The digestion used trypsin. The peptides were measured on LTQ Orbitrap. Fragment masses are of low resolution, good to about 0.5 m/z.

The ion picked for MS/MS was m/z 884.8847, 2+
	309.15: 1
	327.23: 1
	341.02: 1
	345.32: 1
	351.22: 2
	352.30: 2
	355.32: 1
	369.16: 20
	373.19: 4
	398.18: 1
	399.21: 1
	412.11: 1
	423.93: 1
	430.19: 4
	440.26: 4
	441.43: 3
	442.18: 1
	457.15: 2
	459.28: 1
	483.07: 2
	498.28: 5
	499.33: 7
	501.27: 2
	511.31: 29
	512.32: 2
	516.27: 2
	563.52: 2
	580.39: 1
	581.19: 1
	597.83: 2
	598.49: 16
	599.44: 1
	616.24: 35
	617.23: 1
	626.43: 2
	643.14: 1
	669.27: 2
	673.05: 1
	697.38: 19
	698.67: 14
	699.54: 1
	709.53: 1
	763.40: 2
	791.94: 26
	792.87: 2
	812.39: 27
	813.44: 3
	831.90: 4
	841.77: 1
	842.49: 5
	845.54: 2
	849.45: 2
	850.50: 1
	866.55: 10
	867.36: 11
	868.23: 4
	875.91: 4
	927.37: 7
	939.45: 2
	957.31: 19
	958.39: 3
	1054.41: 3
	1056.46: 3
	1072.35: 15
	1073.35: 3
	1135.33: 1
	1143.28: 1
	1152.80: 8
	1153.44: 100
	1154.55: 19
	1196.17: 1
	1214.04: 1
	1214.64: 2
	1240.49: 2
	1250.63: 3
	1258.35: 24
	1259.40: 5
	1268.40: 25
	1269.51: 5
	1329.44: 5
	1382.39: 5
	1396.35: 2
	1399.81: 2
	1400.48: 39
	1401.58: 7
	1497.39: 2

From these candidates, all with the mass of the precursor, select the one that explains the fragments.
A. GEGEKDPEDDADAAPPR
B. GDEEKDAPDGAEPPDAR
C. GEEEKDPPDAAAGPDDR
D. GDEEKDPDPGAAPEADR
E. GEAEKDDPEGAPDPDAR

A
How many b and y ions match? 25 for A, 6 for B, 5 for C, 2 for D and 8 for E.

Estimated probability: 99%
Peaks accounted for:
* 1153.44 = y11
* 1400.48 = b14
* 616.24 = b6
* 511.31 = y5
* 812.39 = y8
* 791.94 = y15 2+
* 1268.40 = y12
* 1258.35 = b12
* 369.16 = y3
* 697.38 = y7
* 957.31 = b9
* 1154.55 = y11 iso1
* 1072.35 = b10
* 698.67 = y13 2+
* 1401.58 = b14 iso1
* 927.37 = y9
* 1259.40 = b12 iso1
* 1329.44 = b13
* 1382.39 = b14-H2O
* 1269.51 = y12 iso1
* 373.19 = b4
* 440.26 = y4
* 875.91 = prec-H2O 2+
* 958.39 = b9 iso1
* 1073.35 = b10 iso1
* 1056.46 = y10
* 813.44 = y8 iso1
* 1054.41 = b10-H2O
* 1240.49 = b12-H2O
* 351.22 = y3-H2O
* 939.45 = b9-H2O
* 512.32 = y5 iso1
* 617.23 = b6 iso1